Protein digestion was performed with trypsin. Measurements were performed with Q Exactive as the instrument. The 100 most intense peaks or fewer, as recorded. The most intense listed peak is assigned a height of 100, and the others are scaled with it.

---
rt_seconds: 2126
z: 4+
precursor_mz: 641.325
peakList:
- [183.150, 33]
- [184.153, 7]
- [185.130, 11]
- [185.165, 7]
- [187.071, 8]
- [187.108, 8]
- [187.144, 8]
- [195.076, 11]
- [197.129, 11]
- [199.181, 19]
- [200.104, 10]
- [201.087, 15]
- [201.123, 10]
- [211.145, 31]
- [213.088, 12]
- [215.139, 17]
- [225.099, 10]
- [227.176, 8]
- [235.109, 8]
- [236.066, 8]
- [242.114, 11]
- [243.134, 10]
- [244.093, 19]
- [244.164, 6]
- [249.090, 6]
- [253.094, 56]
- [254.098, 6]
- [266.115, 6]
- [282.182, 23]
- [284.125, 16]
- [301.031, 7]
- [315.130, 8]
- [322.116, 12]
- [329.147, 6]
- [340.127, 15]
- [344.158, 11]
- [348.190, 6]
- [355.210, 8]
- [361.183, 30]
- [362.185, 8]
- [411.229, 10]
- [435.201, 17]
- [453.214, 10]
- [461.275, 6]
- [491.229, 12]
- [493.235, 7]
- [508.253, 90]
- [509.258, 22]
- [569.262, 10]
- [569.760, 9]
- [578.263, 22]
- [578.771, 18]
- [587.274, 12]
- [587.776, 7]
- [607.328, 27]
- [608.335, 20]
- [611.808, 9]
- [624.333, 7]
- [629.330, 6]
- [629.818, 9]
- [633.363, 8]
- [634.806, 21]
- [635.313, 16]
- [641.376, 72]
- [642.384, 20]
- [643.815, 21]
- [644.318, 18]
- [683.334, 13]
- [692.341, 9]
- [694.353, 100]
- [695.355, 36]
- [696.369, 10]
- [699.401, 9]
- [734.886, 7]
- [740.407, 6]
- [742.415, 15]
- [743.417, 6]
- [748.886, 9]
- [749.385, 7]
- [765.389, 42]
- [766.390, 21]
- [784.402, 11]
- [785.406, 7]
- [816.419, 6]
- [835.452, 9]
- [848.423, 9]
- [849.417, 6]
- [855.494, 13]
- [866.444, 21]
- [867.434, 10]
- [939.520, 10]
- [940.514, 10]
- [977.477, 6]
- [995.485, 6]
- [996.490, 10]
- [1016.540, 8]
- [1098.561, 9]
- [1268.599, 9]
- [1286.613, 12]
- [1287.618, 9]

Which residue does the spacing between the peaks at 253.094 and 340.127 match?
The distance between the peaks is 87.033, which fits the residue mass of serine (S), 87.032.

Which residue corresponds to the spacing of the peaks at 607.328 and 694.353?
The step is 87.025; serine (S) has residue mass 87.032 and matches it.

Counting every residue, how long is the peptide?
Peptide length = 23 residues.

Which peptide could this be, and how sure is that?
DHSIFTFHSTLPLAETASVFGER
Confidence: 0.99

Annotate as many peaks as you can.
183.150 -> LP-28 internal, 184.153 -> LP-28 internal M+1, 185.130 -> LA internal, 187.071 -> GE internal, 187.108 -> SV internal, 187.144 -> TL-28 internal, 197.129 -> TL-18 internal, 201.087 -> AE internal, 201.123 -> SI internal, 211.145 -> LP internal, 215.139 -> TL internal, 225.099 -> a2, 253.094 -> b2, 254.098 -> b2 M+1, 282.182 -> PLA internal, 322.116 -> b3-18, 340.127 -> b3, 344.158 -> y3-17, 348.190 -> SIF internal, 361.183 -> y3, 362.185 -> y3 M+1, 411.229 -> PLAE internal, 435.201 -> b4-18, 453.214 -> b4, 491.229 -> y4-17, 493.235 -> b8^2, 508.253 -> y4, 509.258 -> y4 M+1, 578.263 -> b10-18^2, 587.274 -> b10^2, 587.776 -> b10^2 M+1, 607.328 -> y5, 608.335 -> y5 M+1, 629.818 -> y12-18^2, 634.806 -> b11-18^2, 635.313 -> b11-18^2 M+1, 643.815 -> b11^2, 644.318 -> b11^2 M+1, 683.334 -> b12-18^2, 692.341 -> b12^2, 694.353 -> y6, 695.355 -> y6 M+1, 748.886 -> b13^2, 749.385 -> b13^2 M+1, 765.389 -> y7, 766.390 -> y7 M+1, 784.402 -> b14^2, 816.419 -> y22^3, 848.423 -> y8-18, 866.444 -> y8, 977.477 -> y9-18, 995.485 -> y9, 1268.599 -> b11-18, 1286.613 -> b11, 1287.618 -> b11 M+1

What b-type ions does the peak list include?
b2, b3, b4, b8, b10, b11, b12, b13 and b14.

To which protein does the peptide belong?
Putative Oligoendopeptidase F (NITMOv2_3603, A0A0K2GGB6), residues 409 to 431.